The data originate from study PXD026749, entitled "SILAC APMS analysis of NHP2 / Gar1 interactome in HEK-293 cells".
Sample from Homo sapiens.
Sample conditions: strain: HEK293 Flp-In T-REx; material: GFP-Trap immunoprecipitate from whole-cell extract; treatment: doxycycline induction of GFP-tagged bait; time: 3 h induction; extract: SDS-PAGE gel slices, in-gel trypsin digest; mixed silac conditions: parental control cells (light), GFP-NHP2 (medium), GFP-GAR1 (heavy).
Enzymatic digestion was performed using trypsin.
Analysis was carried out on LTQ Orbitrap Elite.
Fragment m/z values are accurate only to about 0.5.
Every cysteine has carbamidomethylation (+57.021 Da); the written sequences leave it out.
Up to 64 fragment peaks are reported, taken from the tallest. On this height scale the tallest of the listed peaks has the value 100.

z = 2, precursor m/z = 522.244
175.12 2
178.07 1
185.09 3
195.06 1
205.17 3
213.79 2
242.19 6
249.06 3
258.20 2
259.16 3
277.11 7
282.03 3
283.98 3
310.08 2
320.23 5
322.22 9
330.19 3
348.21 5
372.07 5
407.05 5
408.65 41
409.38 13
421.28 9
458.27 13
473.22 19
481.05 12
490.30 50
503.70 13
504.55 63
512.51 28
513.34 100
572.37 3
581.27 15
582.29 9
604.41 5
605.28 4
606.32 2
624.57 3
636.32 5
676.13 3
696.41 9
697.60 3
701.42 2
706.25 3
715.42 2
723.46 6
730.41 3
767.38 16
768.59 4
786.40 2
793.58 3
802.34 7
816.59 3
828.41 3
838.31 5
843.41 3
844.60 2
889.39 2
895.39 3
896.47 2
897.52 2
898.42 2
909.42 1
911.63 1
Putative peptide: M[Oxidation]EADPELSK[Label:13C(6)15N(2)] (0.99)
Intensity explained: 32%; Precursor neutral mass: 1042.473 Da; Residues whose order the peaks leave open: M1-E2, P5-L7
Fragment assignments: 242.19 is y2, 249.06 is a2, 259.16 is b2-H2O, 277.11 is b2, 320.23 is a3, 330.19 is b3-H2O, 348.21 is b3, 513.34 is prec-H2O++, 581.27 is y5, 696.41 is y6, 697.60 is y6 iso1, 767.38 is y7, 802.34 is b7, 889.39 is b8